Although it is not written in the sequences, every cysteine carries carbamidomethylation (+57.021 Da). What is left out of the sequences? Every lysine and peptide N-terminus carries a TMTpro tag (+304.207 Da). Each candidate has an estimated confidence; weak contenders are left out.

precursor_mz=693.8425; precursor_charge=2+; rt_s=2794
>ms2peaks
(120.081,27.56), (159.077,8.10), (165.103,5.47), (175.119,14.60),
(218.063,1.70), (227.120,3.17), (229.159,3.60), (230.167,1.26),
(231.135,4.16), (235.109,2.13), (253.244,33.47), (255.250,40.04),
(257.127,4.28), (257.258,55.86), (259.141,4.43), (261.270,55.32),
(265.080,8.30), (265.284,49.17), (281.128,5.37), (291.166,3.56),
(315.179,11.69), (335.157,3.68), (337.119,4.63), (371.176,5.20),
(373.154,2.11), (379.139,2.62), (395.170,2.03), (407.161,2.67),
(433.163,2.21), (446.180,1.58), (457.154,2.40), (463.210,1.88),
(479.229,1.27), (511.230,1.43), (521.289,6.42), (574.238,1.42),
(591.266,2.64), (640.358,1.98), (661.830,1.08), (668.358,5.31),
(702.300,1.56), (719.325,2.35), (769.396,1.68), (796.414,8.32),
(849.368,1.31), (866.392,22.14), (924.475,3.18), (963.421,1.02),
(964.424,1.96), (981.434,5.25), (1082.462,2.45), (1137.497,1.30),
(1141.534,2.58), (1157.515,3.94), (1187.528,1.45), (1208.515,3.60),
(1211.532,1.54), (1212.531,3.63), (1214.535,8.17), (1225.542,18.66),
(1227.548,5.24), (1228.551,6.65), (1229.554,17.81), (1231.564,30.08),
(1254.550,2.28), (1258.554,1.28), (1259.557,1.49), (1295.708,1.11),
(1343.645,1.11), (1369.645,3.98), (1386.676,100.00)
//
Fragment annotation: y1 +R (175.119); y4 +GCA (463.210); y5 +Q (591.266); y6 +Q (719.325); y7 +F (866.392); b2 +TD (521.289); b3 +F (668.358); b4 +Q (796.414); b5 +Q (924.475); b7 +GC (1141.534); y4-NH3 (446.180); y5-NH3 (574.238); y6-NH3 (702.300); y7-NH3 (849.368); y8-H2O (963.421); a3 (640.358); p (1386.676); imm(F) (120.081)
ID: TDFQQGCAR
Assignment confidence: 99%
Calculated mass: 1385.6682 Da
Explained intensity: 31%
Bonds covered: 6 of 8
Species: Cricetulus griseus
Neutral mass: 1385.670 Da
Order taken from the database: T1-D2, G6-C7

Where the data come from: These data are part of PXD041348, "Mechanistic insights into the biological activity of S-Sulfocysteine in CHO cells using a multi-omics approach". Sample: Cricetulus griseus. Sample details: run type: fraction series; strain: CHO-K1 GS; material: cells; extract: tryptic peptides, high pH reversed-phase fraction; fraction: fraction 2. For digestion, trypsin was used. The spectra were recorded on timsTOF Pro.